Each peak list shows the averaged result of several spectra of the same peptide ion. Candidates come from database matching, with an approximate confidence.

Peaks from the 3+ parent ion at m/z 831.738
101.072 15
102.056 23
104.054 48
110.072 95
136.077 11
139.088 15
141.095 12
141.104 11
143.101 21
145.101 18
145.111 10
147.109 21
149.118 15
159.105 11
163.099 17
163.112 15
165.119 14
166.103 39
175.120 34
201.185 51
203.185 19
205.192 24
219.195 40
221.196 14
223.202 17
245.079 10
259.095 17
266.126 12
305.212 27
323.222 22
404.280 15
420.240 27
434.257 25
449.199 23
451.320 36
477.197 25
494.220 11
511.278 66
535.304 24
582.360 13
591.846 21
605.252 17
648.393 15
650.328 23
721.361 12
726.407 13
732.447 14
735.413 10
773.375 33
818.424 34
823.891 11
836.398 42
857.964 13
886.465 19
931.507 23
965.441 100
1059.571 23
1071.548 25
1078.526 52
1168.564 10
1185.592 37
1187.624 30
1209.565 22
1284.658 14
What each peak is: y1 +R = 175.120; y4 +HQA = 511.278; y6 +FD = 773.375; y7 +I = 886.465; y9 +GQ = 1071.548; y10 +N = 1185.592; y11 +V = 1284.658; b1 +(itraq8)-E = 434.257; b2 +T = 535.304; b3 +D = 650.328; b4 +A = 721.361; b5 +D = 836.398; b6 +E = 965.441; b7 +I = 1078.526; b8 +M = 1209.565; y10-NH3 = 1168.564; internal DE = 245.079; internal HQ = 266.126; imm(Q) = 101.072; imm(E) = 102.056; imm(M) = 104.054; imm(H) = 110.072; cleaved tag = 305.212
Hits: {"(itraq8)-ETDADEIMVNGQIFDHQAR": "99%"}
Formula: C98[13C]7H165N30[15N]O37S
Calculated monoisotopic mass: 2492.1909 Da
Matched intensity: 49%
Backbone bonds with an ion: 14 of 18
Protein match: Luciferase-like monooxygenase (yhbW, P0ADV5)
Position in protein: 301-319

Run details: This sample is of Escherichia coli origin. Fragmentation by HCD.